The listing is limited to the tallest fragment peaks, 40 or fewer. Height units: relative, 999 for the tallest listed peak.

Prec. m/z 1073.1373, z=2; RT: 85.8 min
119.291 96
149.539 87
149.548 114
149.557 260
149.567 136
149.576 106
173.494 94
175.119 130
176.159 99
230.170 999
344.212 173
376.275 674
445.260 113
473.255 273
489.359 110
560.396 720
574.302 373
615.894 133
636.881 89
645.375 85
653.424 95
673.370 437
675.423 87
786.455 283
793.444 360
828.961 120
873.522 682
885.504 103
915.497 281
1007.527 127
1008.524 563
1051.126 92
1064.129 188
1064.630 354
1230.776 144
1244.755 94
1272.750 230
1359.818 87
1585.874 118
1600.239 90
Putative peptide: [TMT6plex]-NETVIEK[TMT6plex]PTDALK[TMT6plex], high
Chemical formula: C87[13C]12H168N19[15N]3O29 | Monoisotopic mass: 2144.2661 Da | Intensity explained: 78% | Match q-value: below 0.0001
Annotation: [(230.170, "intact tag"), (344.212, "b1"), (376.275, "y1"), (445.260, "a2"), (473.255, "b2"), (489.359, "y2"), (560.396, "y3"), (574.302, "b3"), (615.894, "y7^2"), (636.881, "b7^2"), (645.375, "a4"), (673.370, "b4"), (675.423, "y4"), (786.455, "b5"), (793.444, "b10^2"), (828.961, "b11^2"), (873.522, "y6"), (885.504, "b12^2"), (915.497, "b6"), (1064.129, "parent-H2O^2"), (1064.630, "parent-NH3^2"), (1230.776, "y7"), (1244.755, "a7"), (1272.750, "b7"), (1359.818, "y8"), (1585.874, "b10")]

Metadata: The sample was prepared from Sus scrofa domesticus. Sample details: strain: Large White; material: myocardial tissue. Digestion was done with trypsin. Spectra were acquired by HCD fragmentation; the instrument was Orbitrap Fusion.